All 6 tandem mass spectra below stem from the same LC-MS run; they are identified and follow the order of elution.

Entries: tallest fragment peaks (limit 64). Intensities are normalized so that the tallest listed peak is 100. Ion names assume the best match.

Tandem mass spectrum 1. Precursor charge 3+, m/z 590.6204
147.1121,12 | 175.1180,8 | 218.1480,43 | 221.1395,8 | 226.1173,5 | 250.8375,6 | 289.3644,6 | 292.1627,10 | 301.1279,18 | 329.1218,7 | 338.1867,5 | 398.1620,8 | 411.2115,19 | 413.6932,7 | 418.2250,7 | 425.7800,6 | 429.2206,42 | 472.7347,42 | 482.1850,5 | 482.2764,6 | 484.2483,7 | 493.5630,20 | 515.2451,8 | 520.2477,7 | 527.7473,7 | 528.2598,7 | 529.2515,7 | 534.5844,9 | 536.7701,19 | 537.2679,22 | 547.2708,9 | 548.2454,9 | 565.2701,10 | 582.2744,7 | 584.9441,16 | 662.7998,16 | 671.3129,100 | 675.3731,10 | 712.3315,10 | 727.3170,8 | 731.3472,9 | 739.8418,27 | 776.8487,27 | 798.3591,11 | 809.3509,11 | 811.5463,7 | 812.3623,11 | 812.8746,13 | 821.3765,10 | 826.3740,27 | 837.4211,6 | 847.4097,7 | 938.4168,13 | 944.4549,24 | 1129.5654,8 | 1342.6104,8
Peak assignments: 147.1121 [y1 +K] | 218.1480 [y2 +A] | 418.2250 [y4 +AE] | 547.2708 [y5 +E] | 675.3731 [y6 +K] | 338.1867 [y6 2+] | 847.4097 [y8 +GD] | 944.4549 [y9 +P] | 472.7347 [y9 2+] | 1129.5654 [y11 +AN] | 565.2701 [y11 2+] | 671.3129 [y13 2+ +PD] | 739.8418 [y14 2+ +H] | 493.5630 [y14 3+] | 821.3765 [y15 2+ +Y] | 292.1627 [b2 +KY] | 429.2206 [b3 +H] | 712.3315 [b6 +PDA] | 826.3740 [b7 +N] | 413.6932 [b7 2+] | 548.2454 [b10 2+ +PGD] | 776.8487 [b14 2+] | 812.3623 [b15 2+ +A] | 529.2515 [y5-H2O] | 662.7998 [y13-NH3 2+] | 731.3472 [y14-NH3 2+] | 812.8746 [y15-NH3 2+] | 411.2115 [b3-H2O] | 809.3509 [b7-NH3] | 584.9441 [prec-NH3 3+] | 301.1279 [internal YH] | 398.1620 [internal PDAN]
Top candidate: KYHPDANPGDKEAEAK, 99%
Intensity explained: 75%

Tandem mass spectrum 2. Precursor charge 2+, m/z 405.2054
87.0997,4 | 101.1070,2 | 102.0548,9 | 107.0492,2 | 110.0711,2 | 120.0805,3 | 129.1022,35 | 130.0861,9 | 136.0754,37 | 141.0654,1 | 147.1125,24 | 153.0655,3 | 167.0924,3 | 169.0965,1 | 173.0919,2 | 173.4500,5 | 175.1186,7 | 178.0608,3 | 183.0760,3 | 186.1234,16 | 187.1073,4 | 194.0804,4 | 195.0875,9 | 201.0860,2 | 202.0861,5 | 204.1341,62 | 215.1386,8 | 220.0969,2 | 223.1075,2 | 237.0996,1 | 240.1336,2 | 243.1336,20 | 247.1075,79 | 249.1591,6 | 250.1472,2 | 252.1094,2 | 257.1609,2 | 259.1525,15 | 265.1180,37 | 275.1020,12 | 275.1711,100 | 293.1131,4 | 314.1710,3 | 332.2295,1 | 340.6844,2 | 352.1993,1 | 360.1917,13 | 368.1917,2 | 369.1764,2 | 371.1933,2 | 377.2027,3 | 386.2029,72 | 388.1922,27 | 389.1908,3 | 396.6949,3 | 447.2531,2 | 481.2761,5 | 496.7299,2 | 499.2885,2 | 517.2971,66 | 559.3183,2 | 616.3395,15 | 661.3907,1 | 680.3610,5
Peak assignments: 147.1125 [y1 +K] | 204.1341 [y2 +G] | 275.1711 [y3 +A] | 517.2971 [y5 +IE] | 259.1525 [y5 2+] | 680.3610 [y6 +Y] | 340.6844 [y6 2+] | 293.1131 [b2 +EY] | 129.1022 [y1-H2O] | 130.0861 [y1-NH3] | 186.1234 [y2-H2O] | 187.1073 [y2-NH3] | 257.1609 [y3-H2O] | 386.2029 [y4-H2O] | 499.2885 [y5-H2O] | 250.1472 [y5-H2O 2+] | 275.1020 [b2-H2O] | 102.0548 [a1] | 265.1180 [a2] | 396.6949 [prec-NH3 2+] | 173.0919 [internal EA-CO] | 183.0760 [internal EA-H2O] | 201.0860 [internal EA] | 215.1386 [internal IE-CO] | 243.1336 [internal IE] | 314.1710 [internal IEA] | 371.1933 [internal IEAG] | 101.1070 [imm(K)] | 136.0754 [imm(Y)]
Top candidate: EYIEAGK, 90%
Intensity explained: 71%

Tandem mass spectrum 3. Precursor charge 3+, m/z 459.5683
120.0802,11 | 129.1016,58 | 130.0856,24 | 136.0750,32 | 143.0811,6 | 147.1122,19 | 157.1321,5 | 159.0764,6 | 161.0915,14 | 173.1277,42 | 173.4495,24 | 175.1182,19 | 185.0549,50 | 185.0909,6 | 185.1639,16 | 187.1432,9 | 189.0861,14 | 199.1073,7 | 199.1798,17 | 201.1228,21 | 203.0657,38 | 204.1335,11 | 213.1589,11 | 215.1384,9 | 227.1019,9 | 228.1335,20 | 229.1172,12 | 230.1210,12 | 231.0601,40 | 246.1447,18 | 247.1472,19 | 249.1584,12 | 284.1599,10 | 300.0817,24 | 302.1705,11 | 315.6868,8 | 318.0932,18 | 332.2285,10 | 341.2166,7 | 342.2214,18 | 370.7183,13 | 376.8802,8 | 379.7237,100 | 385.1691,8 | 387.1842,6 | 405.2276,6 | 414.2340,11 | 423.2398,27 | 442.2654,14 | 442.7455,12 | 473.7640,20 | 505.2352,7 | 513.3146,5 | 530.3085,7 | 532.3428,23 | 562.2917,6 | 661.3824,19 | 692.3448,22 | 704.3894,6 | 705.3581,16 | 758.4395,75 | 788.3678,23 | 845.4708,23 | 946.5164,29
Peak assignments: 147.1122 [y1 +K] | 204.1335 [y2 +G] | 332.2285 [y3 +K] | 532.3428 [y5 +SL] | 661.3824 [y6 +E] | 758.4395 [y7 +P] | 379.7237 [y7 2+] | 845.4708 [y8 +S] | 423.2398 [y8 2+] | 946.5164 [y9 +T] | 473.7640 [y9 2+] | 530.3085 [y10 2+ +L] | 231.0601 [b2 +DD] | 318.0932 [b3 +S] | 129.1016 [y1-H2O] | 130.0856 [y1-NH3] | 370.7183 [y7-H2O 2+] | 414.2340 [y8-H2O 2+] | 300.0817 [b3-H2O] | 203.0657 [a2] | 161.0915 [internal TS-CO] | 173.1277 [internal SL-CO] | 185.0909 [internal SP] | 187.1432 [internal LT-CO] | 189.0861 [internal TS] | 199.1073 [internal PE-CO] | 201.1228 [internal SL] | 215.1384 [internal LT] | 227.1019 [internal PE] | 284.1599 [internal SLT-H2O] | 302.1705 [internal SLT]
Top candidate: DDSLTSPESLKGK, 99%
Intensity explained: 62%

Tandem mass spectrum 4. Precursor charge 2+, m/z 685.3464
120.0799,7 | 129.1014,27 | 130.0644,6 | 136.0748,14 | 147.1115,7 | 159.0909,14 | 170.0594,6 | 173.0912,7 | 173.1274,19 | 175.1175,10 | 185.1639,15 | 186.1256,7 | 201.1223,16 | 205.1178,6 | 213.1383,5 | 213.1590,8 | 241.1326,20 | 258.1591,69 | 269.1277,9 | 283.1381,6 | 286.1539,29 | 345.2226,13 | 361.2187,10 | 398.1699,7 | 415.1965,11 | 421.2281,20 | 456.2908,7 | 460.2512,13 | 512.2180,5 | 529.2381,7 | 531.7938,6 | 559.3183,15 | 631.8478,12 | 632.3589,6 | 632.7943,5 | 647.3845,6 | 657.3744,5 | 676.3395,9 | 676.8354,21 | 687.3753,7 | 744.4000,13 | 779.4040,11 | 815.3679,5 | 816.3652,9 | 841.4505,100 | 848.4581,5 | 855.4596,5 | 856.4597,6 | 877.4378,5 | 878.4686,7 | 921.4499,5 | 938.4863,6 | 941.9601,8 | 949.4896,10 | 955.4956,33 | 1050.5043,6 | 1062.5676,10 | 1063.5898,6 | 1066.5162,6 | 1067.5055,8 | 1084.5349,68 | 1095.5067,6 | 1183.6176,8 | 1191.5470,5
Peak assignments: 175.1175 [y1 +R] | 345.2226 [y3 +VA] | 460.2512 [y4 +D] | 559.3183 [y5 +V] | 687.3753 [y6 +Q] | 744.4000 [y7 +G] | 841.4505 [y8 +P] | 421.2281 [y8 2+] | 955.4956 [y9 +N] | 1084.5349 [y10 +E] | 286.1539 [b2 +WV] | 415.1965 [b3 +E] | 529.2381 [b4 +N] | 1066.5162 [y10-H2O] | 1067.5055 [y10-NH3] | 512.2180 [b4-NH3] | 258.1591 [a2] | 676.3395 [prec-H2O 2+] | 676.8354 [prec-NH3 2+] | 283.1381 [internal PGQ] | 159.0909 [imm(W)]
Top candidate: WVENPGQVDVAR, 99%
Intensity explained: 57%

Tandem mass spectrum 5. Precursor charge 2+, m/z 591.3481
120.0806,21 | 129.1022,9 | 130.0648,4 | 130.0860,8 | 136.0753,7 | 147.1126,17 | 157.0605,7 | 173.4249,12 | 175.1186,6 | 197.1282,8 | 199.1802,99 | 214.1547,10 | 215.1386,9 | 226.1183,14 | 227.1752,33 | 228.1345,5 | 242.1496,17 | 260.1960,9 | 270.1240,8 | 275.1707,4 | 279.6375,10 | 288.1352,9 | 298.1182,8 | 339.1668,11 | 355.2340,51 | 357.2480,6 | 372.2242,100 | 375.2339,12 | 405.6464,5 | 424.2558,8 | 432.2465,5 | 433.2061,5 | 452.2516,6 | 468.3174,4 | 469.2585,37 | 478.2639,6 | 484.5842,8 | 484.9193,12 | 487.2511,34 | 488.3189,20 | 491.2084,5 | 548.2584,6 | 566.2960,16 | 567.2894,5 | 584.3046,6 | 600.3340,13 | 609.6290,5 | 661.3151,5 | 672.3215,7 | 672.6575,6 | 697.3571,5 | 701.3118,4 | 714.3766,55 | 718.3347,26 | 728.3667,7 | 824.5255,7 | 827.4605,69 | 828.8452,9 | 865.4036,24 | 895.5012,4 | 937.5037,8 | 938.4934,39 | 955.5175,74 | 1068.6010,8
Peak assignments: 147.1126 [y1 +K] | 275.1707 [y2 +Q] | 372.2242 [y3 +P] | 487.2511 [y4 +D] | 600.3340 [y5 +I] | 714.3766 [y6 +N] | 827.4605 [y7 +I] | 955.5175 [y8 +Q] | 478.2639 [y8 2+] | 1068.6010 [y9 +I] | 227.1752 [b2 +II] | 355.2340 [b3 +Q] | 468.3174 [b4 +I] | 129.1022 [y1-H2O] | 130.0860 [y1-NH3] | 697.3571 [y6-NH3] | 937.5037 [y8-H2O] | 938.4934 [y8-NH3] | 469.2585 [y8-H2O 2+] | 199.1802 [a2] | 214.1547 [internal IQ-CO] | 226.1183 [internal PQ] | 228.1345 [internal IN] | 242.1496 [internal IQ]
Top candidate: IIQINIDPQK, 99%
Intensity explained: 67%

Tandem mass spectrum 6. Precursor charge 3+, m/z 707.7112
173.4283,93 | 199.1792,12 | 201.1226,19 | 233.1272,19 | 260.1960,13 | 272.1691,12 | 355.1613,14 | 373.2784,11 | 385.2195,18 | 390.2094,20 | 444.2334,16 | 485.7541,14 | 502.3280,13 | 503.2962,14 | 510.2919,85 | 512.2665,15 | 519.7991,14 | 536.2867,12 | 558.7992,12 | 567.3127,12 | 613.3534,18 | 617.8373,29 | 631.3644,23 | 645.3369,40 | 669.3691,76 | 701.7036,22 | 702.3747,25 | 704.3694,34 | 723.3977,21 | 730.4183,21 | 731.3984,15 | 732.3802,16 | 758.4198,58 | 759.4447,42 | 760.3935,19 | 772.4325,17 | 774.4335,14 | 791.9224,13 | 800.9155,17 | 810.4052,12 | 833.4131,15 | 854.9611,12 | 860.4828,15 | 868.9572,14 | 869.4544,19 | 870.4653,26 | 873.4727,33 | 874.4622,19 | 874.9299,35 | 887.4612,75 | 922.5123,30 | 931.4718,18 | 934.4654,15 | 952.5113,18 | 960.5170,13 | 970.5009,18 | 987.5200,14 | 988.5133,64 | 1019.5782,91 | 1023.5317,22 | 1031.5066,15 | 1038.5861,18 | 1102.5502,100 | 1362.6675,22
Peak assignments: 260.1960 [y2 +LK] | 373.2784 [y3 +L] | 502.3280 [y4 +E] | 631.3644 [y5 +E] | 1019.5782 [y8 +PYK] | 510.2919 [y8 2+] | 567.3127 [y9 2+ +N] | 617.8373 [y10 2+ +T] | 868.9572 [y14 2+] | 669.3691 [y16 3+ +LR] | 385.2195 [b3 +DLR] | 645.3369 [b5 +PY] | 758.4198 [b6 +I] | 887.4612 [b7 +E] | 444.2334 [b7 2+] | 988.5133 [b8 +T] | 1102.5502 [b9 +N] | 1362.6675 [b11 +PY] | 810.4052 [b13 2+ +KE] | 874.9299 [b14 2+ +E] | 931.4718 [b15 2+ +L] | 613.3534 [y5-H2O] | 558.7992 [y9-NH3 2+] | 233.1272 [b4-NH3 2+] | 869.4544 [b7-H2O] | 970.5009 [b8-H2O] | 485.7541 [b8-H2O 2+] | 201.1226 [a2] | 960.5170 [a8] | 701.7036 [prec-H2O 3+]
Top candidate: DLRPYIETNPYKEELLK, 99%
Intensity explained: 58%
Probably co-isolated: YDKLLNLKVDYIGGDGQTESNITNR (4+), giving 390.2094 [y3] | 503.2962 [y4] | 704.3694 [y6] | 833.4131 [y7] | 860.4828 [b7]

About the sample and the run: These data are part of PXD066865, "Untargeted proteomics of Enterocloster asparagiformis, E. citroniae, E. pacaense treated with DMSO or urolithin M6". Experimental condition: material: cell lysate; treatment: vehicle (DMSO); time: 4 h. Digestion of the proteins employed trypsin. The data come from Orbitrap Fusion.